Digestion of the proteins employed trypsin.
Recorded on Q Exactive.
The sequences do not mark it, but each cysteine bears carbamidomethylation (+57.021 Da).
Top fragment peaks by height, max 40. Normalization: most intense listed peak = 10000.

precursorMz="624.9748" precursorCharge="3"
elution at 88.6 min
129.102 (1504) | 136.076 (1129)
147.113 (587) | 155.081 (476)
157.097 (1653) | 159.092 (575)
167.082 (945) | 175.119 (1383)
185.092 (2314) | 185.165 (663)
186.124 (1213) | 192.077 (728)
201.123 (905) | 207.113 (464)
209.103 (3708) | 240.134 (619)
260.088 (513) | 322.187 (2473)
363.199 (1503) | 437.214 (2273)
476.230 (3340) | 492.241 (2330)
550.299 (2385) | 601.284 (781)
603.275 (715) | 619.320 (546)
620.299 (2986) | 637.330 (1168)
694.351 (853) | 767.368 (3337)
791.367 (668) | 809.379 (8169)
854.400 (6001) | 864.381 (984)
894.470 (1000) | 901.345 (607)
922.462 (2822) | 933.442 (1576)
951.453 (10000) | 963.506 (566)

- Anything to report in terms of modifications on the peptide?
  No, there is none to report.

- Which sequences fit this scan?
  AHLDLSGDLPSFQESTR (prob. 99%)

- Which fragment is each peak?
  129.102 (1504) ? | 136.076 (1129) ?
147.113 (587) ? | 155.081 (476) ?
157.097 (1653) int. PS-CO | 159.092 (575) ?
167.082 (945) int. PS-H2O | 175.119 (1383) y1
185.092 (2314) int. PS | 185.165 (663) ?
186.124 (1213) ? | 192.077 (728) ?
201.123 (905) int. LS | 207.113 (464) ?
209.103 (3708) b2 | 240.134 (619) ?
260.088 (513) int. SGD | 322.187 (2473) b3
363.199 (1503) y3 | 437.214 (2273) b4
476.230 (3340) y8²⁺ | 492.241 (2330) y4
550.299 (2385) b5 | 601.284 (781) ?
603.275 (715) y5-NH3 | 619.320 (546) b6-H2O
620.299 (2986) y5 | 637.330 (1168) b6
694.351 (853) b7 | 767.368 (3337) y6
791.367 (668) b8-H2O | 809.379 (8169) b8
854.400 (6001) y7 | 864.381 (984) ?
894.470 (1000) a9 | 901.345 (607) ?
922.462 (2822) b9 | 933.442 (1576) y8-H2O
951.453 (10000) y8 | 963.506 (566) ?